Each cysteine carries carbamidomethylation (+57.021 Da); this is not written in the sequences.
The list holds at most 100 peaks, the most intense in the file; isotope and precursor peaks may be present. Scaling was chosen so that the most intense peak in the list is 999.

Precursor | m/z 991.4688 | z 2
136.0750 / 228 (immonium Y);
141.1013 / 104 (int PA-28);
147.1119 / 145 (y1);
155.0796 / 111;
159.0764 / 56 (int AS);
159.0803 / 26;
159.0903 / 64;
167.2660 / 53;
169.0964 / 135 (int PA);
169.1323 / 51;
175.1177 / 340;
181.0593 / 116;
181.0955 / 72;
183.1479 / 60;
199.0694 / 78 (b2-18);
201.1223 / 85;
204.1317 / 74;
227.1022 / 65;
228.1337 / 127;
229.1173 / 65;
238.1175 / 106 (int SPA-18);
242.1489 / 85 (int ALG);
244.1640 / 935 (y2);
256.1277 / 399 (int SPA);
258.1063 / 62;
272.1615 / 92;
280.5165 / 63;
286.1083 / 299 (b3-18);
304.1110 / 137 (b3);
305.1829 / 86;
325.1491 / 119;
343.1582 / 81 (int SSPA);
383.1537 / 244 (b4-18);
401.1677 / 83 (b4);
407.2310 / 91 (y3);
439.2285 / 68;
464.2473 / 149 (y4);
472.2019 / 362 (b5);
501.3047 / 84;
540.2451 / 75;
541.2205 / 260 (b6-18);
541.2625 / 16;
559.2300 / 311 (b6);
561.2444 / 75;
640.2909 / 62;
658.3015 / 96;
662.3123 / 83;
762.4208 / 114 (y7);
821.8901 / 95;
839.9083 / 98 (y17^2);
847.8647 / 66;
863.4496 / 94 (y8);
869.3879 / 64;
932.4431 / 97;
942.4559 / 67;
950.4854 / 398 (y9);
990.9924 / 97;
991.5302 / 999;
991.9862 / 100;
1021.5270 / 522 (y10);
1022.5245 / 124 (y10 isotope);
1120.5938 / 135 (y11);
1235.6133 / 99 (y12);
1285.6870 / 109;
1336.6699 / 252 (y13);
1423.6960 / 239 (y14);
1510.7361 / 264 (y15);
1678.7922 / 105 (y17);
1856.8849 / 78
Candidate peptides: {"[Acetyl]-SSSPASSTDVASTNALGYPK": "almost certain, 99%"}
Modified residues: acetylation on the N-terminus
Molecular formula: C83H132N22O34
Mass error: -2.3 ppm
Share of listed intensity explained: 62%
Cleavages seen: 15 of 19
Protein: Uncharacterized protein (PTTT1_LOCUS30973, A0A8J9X3W0)
Taxon: Phaeodactylum tricornutum
Neutral mass: 1980.923 Da

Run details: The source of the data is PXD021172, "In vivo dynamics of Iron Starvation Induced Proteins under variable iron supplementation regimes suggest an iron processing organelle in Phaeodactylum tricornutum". The specimen is from Phaeodactylum tricornutum. Conditions of this sample: material: cells. Proteins were proteolysed with trypsin. The peptides were measured on Q Exactive Plus.